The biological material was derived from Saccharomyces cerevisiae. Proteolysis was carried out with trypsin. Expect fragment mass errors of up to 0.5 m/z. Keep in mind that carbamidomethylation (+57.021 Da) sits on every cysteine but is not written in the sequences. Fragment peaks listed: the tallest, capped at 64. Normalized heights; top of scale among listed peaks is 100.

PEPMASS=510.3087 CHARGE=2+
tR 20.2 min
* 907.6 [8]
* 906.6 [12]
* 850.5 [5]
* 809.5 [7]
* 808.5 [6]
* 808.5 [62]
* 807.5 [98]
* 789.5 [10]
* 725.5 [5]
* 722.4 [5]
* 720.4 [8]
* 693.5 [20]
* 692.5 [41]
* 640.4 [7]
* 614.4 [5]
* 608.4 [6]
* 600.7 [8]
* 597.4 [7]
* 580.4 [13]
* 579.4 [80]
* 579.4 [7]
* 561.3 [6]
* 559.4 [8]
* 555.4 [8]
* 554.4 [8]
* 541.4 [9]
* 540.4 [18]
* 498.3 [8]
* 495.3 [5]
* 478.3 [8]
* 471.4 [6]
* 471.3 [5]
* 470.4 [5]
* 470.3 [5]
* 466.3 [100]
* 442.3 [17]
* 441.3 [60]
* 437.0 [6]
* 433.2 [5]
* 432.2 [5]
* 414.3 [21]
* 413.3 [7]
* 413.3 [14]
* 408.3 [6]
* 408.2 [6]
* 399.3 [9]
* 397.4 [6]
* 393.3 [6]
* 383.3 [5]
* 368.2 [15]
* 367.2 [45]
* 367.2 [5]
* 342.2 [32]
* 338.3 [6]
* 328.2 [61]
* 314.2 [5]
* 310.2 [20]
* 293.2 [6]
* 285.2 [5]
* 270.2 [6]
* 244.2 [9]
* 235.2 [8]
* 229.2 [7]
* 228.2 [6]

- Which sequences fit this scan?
  LVDLLVGKY
Confidence: very high, 99%
Runners-up: -

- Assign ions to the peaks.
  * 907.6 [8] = y8 isotope
* 906.6 [12] = y8
* 850.5 [5] = none
* 809.5 [7] = none
* 808.5 [6] = none
* 808.5 [62] = y7 isotope
* 807.5 [98] = y7
* 789.5 [10] = y7-H2O
* 725.5 [5] = none
* 722.4 [5] = none
* 720.4 [8] = none
* 693.5 [20] = y6 isotope
* 692.5 [41] = y6
* 640.4 [7] = none
* 614.4 [5] = none
* 608.4 [6] = none
* 600.7 [8] = none
* 597.4 [7] = none
* 580.4 [13] = y5 isotope
* 579.4 [80] = y5
* 579.4 [7] = none
* 561.3 [6] = y5-H2O
* 559.4 [8] = none
* 555.4 [8] = none
* 554.4 [8] = b5
* 541.4 [9] = none
* 540.4 [18] = none
* 498.3 [8] = none
* 495.3 [5] = none
* 478.3 [8] = none
* 471.4 [6] = none
* 471.3 [5] = none
* 470.4 [5] = none
* 470.3 [5] = none
* 466.3 [100] = y4
* 442.3 [17] = b4 isotope
* 441.3 [60] = b4
* 437.0 [6] = none
* 433.2 [5] = none
* 432.2 [5] = none
* 414.3 [21] = none
* 413.3 [7] = none
* 413.3 [14] = a4
* 408.3 [6] = none
* 408.2 [6] = none
* 399.3 [9] = none
* 397.4 [6] = none
* 393.3 [6] = none
* 383.3 [5] = none
* 368.2 [15] = y3 isotope
* 367.2 [45] = y3
* 367.2 [5] = none
* 342.2 [32] = none
* 338.3 [6] = none
* 328.2 [61] = b3
* 314.2 [5] = none
* 310.2 [20] = y2 or b3-H2O
* 293.2 [6] = y2-NH3
* 285.2 [5] = none
* 270.2 [6] = none
* 244.2 [9] = none
* 235.2 [8] = none
* 229.2 [7] = none
* 228.2 [6] = none

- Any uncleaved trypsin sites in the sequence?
  Missed cleavages: 1; C-terminal to K8.

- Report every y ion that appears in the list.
  y3, y4, y5, y6, y7 and y8.

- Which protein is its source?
  Adenylosuccinate synthetase (ADE12, P80210), residues 18 to 26.

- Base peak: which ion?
  The peak at m/z 466.3 comes from y4, that is, the last 4 residues (VGKY), charge 1+.